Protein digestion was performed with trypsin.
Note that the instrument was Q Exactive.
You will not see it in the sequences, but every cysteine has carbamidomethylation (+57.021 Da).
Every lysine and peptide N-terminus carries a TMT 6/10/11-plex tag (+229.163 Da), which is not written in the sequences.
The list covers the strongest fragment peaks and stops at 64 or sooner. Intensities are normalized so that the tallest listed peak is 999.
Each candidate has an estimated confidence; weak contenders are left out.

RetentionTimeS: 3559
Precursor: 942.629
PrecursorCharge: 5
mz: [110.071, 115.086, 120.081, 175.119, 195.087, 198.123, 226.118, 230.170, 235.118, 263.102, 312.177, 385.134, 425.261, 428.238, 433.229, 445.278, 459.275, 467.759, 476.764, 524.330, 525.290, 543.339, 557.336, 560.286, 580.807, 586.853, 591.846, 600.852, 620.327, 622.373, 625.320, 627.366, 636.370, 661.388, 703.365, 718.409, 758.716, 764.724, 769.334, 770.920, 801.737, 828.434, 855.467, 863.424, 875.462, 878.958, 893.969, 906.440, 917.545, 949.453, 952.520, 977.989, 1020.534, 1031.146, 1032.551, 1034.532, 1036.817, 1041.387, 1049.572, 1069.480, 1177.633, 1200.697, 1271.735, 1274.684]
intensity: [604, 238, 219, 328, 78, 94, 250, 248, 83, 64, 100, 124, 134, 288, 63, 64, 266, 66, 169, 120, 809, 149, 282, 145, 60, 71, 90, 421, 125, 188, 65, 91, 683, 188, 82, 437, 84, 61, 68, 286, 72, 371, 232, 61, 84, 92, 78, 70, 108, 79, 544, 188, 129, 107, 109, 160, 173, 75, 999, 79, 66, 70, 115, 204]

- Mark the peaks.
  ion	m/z
y1	175.119
y2	312.177
y3	425.261
y4	524.330
y5	661.388
y6	718.409
y7	855.467
y7++	428.238
y8	952.520
y8++	476.764
y9	1049.572
y9++	525.290
y10	1177.633
y11	1274.684
y12++	703.365
b4	560.286
b5	917.545
b5++	459.275
b7++	557.336
b8	1200.697
b8++	600.852
b9	1271.735
b9++	636.370
b12++	770.920
b13++	828.434
b14++	878.958
y9-NH3	1032.551
y10-NH3++	580.807
b8-H2O++	591.846
b9-H2O++	627.366
b16-H3PO4++	977.989
b17-H3PO4++	1034.532
internal-HG	195.087
internal-PQ-CO	198.123
internal-PQ	226.118
internal-PH	235.118
internal-FD	263.102
internal-PGDD	385.134
internal-PPHGHV	625.320
imm. H	110.071
imm. F	120.081
cleaved tag	230.170

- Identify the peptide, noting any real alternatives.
  GSGEKPVSAPGDDTES(+79.97)LHS(+79.97)QGEEEFDMPQPPHGHVLHR - 0.90; or GSGEKPVSAPGDDT(+79.97)ESLHS(+79.97)QGEEEFDMPQPPHGHVLHR - 0.05

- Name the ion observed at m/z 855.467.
  The annotation at m/z 855.467 is y7, which stands for the last 7 residues (HGHVLHR), charge 1+.